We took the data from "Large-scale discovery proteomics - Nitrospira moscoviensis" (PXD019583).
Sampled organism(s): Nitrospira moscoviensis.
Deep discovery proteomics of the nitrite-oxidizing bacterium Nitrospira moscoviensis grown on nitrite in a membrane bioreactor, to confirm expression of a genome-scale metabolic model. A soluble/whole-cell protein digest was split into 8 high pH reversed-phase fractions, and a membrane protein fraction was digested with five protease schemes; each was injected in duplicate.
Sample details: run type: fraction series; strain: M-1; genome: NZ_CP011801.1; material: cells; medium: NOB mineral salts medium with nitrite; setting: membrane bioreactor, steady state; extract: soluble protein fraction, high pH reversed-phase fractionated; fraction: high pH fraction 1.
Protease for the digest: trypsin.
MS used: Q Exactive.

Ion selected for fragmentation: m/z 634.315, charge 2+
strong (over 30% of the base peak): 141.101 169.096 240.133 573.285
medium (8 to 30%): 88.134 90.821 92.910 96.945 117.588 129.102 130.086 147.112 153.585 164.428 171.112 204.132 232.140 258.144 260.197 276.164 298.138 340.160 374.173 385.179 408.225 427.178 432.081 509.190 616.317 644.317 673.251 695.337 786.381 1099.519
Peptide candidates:
  PAAGGGAAAAPAEEK: 0.90
Modifications: none
Elemental formula: C53H86N16O20
Monoisotopic mass: 1266.6204 Da
Explained intensity: 60%
Bond coverage: 5 of 14
From protein: Multifunctional fusion protein (rplJL, A0A0K2G9H7)
Organism: Nitrospira moscoviensis
Peptide ends: one end was not made by the enzyme
Stretches of unproven order: P1-A2, G4-A9, P11-E14
Fragment ions: 147.112 [y1], 573.285 [y5], 644.317 [y6], 1099.519 [y13], 169.096 [b2], 240.133 [b3], 695.337 [b10], 129.102 [y1-H2O], 130.086 [y1-NH3], 258.144 [y2-H2O], 141.101 [a2], 298.138 [int. PAE], 427.178 [int. PAEE]